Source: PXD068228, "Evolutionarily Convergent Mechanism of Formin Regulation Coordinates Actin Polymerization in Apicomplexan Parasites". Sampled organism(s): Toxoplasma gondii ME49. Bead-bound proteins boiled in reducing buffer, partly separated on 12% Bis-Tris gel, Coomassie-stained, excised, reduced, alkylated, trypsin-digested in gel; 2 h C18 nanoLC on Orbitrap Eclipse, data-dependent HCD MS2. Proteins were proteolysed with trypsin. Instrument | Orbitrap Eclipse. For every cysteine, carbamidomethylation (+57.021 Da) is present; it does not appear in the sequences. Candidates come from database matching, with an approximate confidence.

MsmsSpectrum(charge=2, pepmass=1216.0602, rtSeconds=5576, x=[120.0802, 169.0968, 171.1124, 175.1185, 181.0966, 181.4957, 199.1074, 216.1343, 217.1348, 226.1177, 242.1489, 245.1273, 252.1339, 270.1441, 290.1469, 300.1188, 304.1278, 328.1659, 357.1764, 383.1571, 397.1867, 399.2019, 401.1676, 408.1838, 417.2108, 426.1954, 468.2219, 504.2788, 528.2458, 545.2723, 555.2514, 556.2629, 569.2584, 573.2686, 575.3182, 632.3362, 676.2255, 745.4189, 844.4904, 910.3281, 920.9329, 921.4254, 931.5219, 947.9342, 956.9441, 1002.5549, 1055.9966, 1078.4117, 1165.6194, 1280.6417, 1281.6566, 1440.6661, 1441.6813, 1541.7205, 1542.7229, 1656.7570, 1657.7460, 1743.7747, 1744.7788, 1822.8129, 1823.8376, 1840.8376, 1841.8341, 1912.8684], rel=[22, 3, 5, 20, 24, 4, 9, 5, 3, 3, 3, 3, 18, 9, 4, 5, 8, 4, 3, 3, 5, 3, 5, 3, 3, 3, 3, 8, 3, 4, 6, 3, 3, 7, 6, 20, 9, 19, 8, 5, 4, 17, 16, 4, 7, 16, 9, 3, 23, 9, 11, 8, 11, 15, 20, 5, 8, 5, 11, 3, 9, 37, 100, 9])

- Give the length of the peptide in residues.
  23 amino acid residues.

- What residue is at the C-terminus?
  R (arginine).

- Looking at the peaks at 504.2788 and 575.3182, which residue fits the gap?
  It works out to 71.0394, which fits alanine (A) (residue mass 71.0371).

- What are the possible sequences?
  SSFPTAPSDTCDYASVLGATLDR (0.99)

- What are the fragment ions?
  120.0802 imm F, 169.0968 int. AP, 171.1124 int. LG, 175.1185 y1, 181.0966 int. PT-H2O, 199.1074 int. PT, 217.1348 int. FP-CO, 242.1489 int. LGA, 245.1273 int. FP, 252.1339 int. PTA-H2O, 270.1441 int. PTA, 290.1469 y2, 300.1188 int. PSD, 304.1278 b3-H2O, 357.1764 int. TAPS, 401.1676 int. PSDT, 417.2108 int. FPTA, 504.2788 y4, 569.2584 int. PTAPSD, 573.2686 b6-H2O, 575.3182 y5, 632.3362 y6, 676.2255 int. PSDTCD, 745.4189 y7, 844.4904 y8, 920.9329 y17++, 931.5219 y9, 947.9342 y18-NH3++, 1002.5549 y10, 1165.6194 y11, 1280.6417 y12, 1440.6661 y13, 1441.6813 y13 M+1, 1541.7205 y14, 1542.7229 y14 M+1, 1656.7570 y15, 1743.7747 y16, 1822.8129 y17-H2O, 1823.8376 y17-NH3, 1840.8376 y17

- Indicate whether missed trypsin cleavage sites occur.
  Zero.